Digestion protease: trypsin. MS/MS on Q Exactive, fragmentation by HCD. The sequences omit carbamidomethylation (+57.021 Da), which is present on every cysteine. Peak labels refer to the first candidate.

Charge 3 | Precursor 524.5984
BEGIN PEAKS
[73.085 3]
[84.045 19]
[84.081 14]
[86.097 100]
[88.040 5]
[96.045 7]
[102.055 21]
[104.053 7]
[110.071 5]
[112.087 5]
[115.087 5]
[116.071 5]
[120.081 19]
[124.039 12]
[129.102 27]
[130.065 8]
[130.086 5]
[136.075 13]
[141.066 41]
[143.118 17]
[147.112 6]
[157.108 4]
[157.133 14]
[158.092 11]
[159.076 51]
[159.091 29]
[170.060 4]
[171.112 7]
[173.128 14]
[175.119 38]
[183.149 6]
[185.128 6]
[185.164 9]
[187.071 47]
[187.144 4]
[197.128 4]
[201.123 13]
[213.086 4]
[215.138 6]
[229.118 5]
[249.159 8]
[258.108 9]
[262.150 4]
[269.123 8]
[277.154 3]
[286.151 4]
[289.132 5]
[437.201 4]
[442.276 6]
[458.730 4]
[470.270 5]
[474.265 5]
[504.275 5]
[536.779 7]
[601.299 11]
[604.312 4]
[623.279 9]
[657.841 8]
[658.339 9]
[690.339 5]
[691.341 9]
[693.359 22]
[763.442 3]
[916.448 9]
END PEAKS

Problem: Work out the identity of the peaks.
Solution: y1 (175.119), y3 (437.201), y4 (623.279), y7 (916.448), y7 2+ (458.730), y8 2+ (536.779), y9 2+ (601.299), y10 2+ (657.841), y11 2+ (693.359), b2 (187.071), b3 (258.108), y1-H2O (157.108), y1-NH3 (158.092), y2-NH3 (289.132), b12-H2O 2+ (690.339), a2 (159.076), internal AL-CO (157.133), internal AL (185.128), internal PV (197.128), internal ER (286.151), internal ALER (470.270), imm. E-H2O (84.045), imm. L/I (86.097), imm. E (102.055), imm. M (104.053), imm. R-NH3 (112.087), imm. W (159.091), y10 2+ isotope (658.339)

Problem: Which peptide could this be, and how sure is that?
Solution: GEALERPPVWMMR [99%]